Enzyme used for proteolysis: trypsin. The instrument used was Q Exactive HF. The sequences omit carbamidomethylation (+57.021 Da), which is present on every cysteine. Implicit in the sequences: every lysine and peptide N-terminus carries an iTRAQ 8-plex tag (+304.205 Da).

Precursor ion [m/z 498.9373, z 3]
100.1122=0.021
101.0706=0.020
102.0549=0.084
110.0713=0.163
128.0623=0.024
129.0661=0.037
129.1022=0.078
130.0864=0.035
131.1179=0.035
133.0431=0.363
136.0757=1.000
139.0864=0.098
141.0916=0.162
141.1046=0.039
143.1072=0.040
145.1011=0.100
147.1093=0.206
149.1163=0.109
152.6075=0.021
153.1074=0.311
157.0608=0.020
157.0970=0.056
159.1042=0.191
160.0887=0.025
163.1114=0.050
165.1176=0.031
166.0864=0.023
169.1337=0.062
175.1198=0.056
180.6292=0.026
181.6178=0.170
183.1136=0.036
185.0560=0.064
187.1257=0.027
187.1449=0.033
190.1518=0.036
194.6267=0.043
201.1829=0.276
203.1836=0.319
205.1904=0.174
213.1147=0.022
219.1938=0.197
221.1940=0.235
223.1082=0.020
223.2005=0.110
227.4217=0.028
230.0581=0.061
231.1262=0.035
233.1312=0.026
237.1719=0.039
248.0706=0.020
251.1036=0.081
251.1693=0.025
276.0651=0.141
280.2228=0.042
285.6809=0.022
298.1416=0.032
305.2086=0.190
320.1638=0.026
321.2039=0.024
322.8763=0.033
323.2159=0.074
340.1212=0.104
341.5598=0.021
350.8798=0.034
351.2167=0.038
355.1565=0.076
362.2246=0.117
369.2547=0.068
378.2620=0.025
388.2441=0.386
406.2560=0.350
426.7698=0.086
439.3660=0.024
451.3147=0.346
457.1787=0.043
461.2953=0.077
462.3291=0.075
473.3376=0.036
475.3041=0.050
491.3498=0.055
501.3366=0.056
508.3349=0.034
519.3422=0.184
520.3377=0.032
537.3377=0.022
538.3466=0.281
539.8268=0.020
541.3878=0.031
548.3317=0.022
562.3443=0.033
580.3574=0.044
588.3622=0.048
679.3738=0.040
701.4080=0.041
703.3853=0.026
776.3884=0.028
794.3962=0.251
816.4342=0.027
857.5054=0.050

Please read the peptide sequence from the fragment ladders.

With m/z 498.9373 and charge 3+, the precursor has a neutral mass of 1493.790 Da.

Reading from the C-terminal end, the y series starts at water plus a proton (19.018):
y1 451.3147: +432.2969 = K(+304.21)
y2 538.3466: +87.0319 = S
y3 701.4080: +163.0614 = Y
y4 816.4342: +115.0262 = D
Last y ion to whole peptide (MH+): 678.36 = residues not identified by this step

b ladder, read from the N-terminal end, beginning with a proton (1.007):
b1 406.2560: +405.2487 = T with the terminal +304.21
b2 519.3422: +113.0862 = L/I
b3 679.3738: +160.0316 = C(+57.02)
b4 794.3962: +115.0224 = D
Gap between the last b ion and the whole peptide (MH+, less water): 682.39 = residues not identified by this step

So the match is TLCDYSK, and its mass works out to 1493.801 Da. The masses do not tell L from I, so that choice is not read from the ladders.

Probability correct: 0.99
Peak labels: immonium C(cam) (133.04), immonium Y (136.08), intact tag (305.21), a1 (378.26), b1 (406.26), y1 (451.31), a2 (491.35), b2 (519.34), y2-H2O (520.34), y2 (538.35), b3 (679.37), y3 (701.41), b4-H2O (776.39), b4 (794.40), y4 (816.43)